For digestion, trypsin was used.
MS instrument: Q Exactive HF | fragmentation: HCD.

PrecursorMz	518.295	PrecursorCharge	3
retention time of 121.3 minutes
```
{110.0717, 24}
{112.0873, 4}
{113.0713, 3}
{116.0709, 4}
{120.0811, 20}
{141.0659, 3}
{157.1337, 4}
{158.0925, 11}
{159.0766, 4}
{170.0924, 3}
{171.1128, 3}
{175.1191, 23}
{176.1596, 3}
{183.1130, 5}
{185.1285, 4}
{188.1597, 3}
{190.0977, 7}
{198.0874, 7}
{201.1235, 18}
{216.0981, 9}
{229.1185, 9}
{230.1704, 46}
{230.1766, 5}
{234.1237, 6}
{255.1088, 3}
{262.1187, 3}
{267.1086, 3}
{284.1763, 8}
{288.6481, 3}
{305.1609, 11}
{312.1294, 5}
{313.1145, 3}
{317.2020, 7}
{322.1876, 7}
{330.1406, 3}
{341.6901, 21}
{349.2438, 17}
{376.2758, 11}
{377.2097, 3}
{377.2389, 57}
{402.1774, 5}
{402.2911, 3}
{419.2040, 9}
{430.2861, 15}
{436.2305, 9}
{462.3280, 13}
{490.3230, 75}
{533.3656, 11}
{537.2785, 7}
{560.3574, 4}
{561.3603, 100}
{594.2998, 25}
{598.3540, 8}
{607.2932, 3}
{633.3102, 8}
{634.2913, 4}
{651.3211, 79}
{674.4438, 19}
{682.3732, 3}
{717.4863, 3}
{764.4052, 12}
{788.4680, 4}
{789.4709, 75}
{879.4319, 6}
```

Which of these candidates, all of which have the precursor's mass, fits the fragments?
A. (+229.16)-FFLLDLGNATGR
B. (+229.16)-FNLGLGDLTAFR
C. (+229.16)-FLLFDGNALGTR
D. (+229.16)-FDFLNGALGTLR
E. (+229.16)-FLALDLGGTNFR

Result: E, (+229.16)-FLALDLGGTNFR. Matched ions (b and y): 2 for A, 3 for B, 3 for C, 2 for D and 13 for E.

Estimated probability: 0.99
Ions assigned: 112.0873 = R-17 immonium, 120.0811 = F immonium, 141.0659 = int(GT-18), 157.1337 = int(LA-28), 158.0925 = y1-17, 159.0766 = int(GT), 171.1128 = int(LG), 175.1191 = y1, 185.1285 = int(LA), 198.0874 = int(TN-18), 201.1235 = int(LD-28), 216.0981 = int(TN), 229.1185 = int(LD), 230.1704 = tag ion, 234.1237 = int(NF-28), 262.1187 = int(NF), 288.6481 = y5-18(2+), 305.1609 = y2-17, 322.1876 = y2, 330.1406 = int(GGTN), 349.2438 = a1, 377.2389 = b1, 419.2040 = y3-17, 436.2305 = y3, 462.3280 = a2, 490.3230 = b2, 533.3656 = a3, 537.2785 = y4, 561.3603 = b3, 594.2998 = y5, 633.3102 = y6-18, 634.2913 = y6-17, 651.3211 = y6, 674.4438 = b4, 764.4052 = y7, 789.4709 = b5, 879.4319 = y8